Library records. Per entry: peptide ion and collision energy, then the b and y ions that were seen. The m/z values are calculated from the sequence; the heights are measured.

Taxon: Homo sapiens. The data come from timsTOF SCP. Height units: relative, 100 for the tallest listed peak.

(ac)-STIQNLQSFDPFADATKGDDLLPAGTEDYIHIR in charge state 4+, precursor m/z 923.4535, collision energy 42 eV
- (231.098;44) [b2]
- (344.182;47) [b3]
- (472.240;19) [b4]
- (473.243;32) [y7²⁺]
- (586.283;44) [b5]
- (636.323;100) [y11²⁺]
- (699.367;33) [b6]
- (701.409;51) [y5]
- (816.436;44) [y6]
- (1103.548;22) [y9]
- (1174.585;54) [y10]
- (1258.127;36) [y23²⁺]
- (1271.638;40) [y11]

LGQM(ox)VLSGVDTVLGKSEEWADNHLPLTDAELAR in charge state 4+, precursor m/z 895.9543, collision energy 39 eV
- (299.171;82) [b3]
- (359.240;88) [y3]
- (446.207;46) [b4]
- (545.275;95) [b5]
- (559.320;71) [y5]
- (658.359;53) [b6]
- (675.362;100) [y12²⁺]
- (745.391;32) [b7]
- (768.394;52) [y14²⁺]
- (985.531;50) [y9]
- (1033.993;60) [y18²⁺]
- (1098.615;84) [y10]
- (1116.546;92) [b21²⁺]
- (1298.639;53) [b24²⁺]

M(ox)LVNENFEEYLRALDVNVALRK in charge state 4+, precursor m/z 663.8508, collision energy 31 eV
- (261.127;98) [b2]
- (360.195;66) [b3]
- (400.261;80) [y7²⁺]
- (416.298;45) [y3]
- (457.775;62) [y8²⁺]
- (474.238;40) [b4]
- (487.335;53) [y4]
- (586.404;70) [y5]
- (603.281;80) [b5]
- (627.886;69) [y11²⁺]
- (700.446;14) [y6]
- (717.324;35) [b6]
- (765.959;64) [y13²⁺]
- (799.515;36) [y7]
- (830.481;52) [y14²⁺]
- (895.002;17) [y15²⁺]
- (927.441;59) [b15²⁺]
- (976.975;75) [b16²⁺]
- (1025.558;100) [y17²⁺]

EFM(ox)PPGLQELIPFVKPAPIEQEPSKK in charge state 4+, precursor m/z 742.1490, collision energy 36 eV
- (424.154;25) [b3]
- (521.206;57) [b4]
- (618.259;65) [b5]
- (788.365;69) [b7]
- (847.977;100) [y15²⁺]

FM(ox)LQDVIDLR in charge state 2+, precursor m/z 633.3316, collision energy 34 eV
- (288.203;42) [y2]
- (295.111;47) [b2]
- (403.230;75) [y3]
- (408.195;66) [b3]
- (516.314;29) [y4]
- (536.254;35) [b4]
- (615.382;32) [y5]
- (651.281;36) [b5]
- (730.409;69) [y6]
- (750.349;16) [b6]
- (858.468;100) [y7]
- (971.552;27) [y8]
- (978.460;4) [b8]